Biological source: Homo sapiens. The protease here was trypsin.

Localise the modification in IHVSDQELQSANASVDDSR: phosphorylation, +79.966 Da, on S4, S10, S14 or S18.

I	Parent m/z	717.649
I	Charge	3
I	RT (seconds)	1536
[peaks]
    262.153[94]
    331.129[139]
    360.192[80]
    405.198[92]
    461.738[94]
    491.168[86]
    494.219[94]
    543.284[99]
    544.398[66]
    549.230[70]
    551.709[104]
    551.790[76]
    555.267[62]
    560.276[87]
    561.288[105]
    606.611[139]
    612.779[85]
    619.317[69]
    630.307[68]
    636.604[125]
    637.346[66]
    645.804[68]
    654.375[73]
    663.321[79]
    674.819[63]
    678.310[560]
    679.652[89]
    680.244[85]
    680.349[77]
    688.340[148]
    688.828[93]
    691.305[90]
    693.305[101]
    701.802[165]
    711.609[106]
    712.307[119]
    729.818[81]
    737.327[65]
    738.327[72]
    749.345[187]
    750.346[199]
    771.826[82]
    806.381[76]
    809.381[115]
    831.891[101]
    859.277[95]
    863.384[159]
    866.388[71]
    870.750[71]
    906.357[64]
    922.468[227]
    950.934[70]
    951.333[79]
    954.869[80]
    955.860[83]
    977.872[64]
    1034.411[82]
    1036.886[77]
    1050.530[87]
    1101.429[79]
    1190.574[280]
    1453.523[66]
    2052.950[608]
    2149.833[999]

The fragment evidence, y6 at 678.310, b12^2 at 701.802 and y7 at 749.345, agrees with S10 but not with S14. The ions b8^2 at 461.738, b7 at 809.381 and b8 at 922.468 fit S10 and not S4. Evidence: y6 at 678.310, b12^2 at 701.802 and y7 at 749.345. Fits S10. Does not fit S18. So it is S10: IHVSDQELQS(ph)ANASVDDSR.

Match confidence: secure, 99%
Ions assigned: 678.310 y6, 922.468 b8, 749.345 y7, 701.802 b12^2, 863.384 y8, 688.340 b13-H3PO4^2, 331.129 int SDQ, 809.381 b7, 262.153 y2, 461.738 b8^2, 405.198 b7^2, 560.276 b10-H3PO4^2, 1050.530 b9, 1101.429 y10, 737.327 b13^2